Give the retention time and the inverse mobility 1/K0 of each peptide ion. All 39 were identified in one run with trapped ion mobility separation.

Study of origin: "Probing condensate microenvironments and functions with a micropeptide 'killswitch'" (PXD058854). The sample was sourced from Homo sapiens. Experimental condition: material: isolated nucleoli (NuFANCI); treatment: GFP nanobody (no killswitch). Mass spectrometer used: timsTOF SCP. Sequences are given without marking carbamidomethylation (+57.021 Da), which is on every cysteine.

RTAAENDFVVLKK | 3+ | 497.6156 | 23.4 min | 0.799
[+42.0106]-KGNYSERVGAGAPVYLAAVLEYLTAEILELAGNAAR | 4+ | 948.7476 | 65.8 min | 1.139
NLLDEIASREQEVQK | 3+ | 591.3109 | 40.6 min | 0.823
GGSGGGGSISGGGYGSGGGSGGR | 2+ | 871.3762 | 13.0 min | 1.030
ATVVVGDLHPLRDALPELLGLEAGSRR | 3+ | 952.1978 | 53.4 min | 1.213
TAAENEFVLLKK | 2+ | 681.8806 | 31.7 min | 1.000
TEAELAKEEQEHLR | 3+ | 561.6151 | 19.0 min | 0.845
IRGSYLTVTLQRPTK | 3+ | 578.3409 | 28.8 min | 0.865
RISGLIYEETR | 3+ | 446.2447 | 26.6 min | 0.746
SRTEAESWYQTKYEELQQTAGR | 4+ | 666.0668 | 33.6 min | 0.899
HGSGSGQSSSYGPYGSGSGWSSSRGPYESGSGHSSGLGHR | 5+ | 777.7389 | 21.8 min | 1.004
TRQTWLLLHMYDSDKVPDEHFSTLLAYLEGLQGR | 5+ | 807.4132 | 60.2 min | 1.018
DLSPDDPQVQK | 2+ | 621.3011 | 18.7 min | 0.905
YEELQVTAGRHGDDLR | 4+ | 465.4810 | 22.5 min | 0.805
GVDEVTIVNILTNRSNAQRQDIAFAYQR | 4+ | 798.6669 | 49.2 min | 0.991
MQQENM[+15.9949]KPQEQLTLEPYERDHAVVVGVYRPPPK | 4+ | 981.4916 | 33.7 min | 1.137
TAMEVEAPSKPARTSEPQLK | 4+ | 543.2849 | 22.2 min | 0.869
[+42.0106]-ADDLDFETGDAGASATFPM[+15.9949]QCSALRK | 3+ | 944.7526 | 41.4 min | 1.061
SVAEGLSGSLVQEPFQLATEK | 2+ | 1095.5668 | 49.0 min | 1.242
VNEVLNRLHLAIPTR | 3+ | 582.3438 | 39.9 min | 0.849
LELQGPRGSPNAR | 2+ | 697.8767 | 18.8 min | 0.987
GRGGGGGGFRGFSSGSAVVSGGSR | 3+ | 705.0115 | 23.3 min | 0.901
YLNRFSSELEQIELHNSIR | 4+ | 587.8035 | 41.9 min | 0.840
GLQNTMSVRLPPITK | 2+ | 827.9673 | 38.8 min | 1.124
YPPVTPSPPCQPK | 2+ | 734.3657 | 24.8 min | 0.993
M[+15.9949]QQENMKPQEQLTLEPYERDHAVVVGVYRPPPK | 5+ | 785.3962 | 34.7 min | 1.021
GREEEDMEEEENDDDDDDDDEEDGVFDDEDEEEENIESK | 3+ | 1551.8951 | 31.1 min | 1.213
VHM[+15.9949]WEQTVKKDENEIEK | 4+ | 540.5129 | 21.2 min | 0.811
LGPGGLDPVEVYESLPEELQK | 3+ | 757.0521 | 55.7 min | 0.990
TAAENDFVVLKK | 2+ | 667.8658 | 27.1 min | 0.985
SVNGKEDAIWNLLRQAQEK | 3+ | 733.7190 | 44.0 min | 0.984
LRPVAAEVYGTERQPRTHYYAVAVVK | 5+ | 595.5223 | 29.2 min | 0.945
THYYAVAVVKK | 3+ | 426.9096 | 17.9 min | 0.731
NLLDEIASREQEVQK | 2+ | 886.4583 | 40.6 min | 1.149
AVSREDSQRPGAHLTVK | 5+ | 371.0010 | 13.4 min | 0.715
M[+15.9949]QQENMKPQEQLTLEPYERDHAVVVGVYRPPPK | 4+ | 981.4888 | 34.7 min | 1.132
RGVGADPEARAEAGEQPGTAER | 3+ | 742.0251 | 14.7 min | 0.886
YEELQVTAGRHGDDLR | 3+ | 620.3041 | 22.4 min | 0.869
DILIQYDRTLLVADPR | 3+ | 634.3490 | 45.9 min | 0.894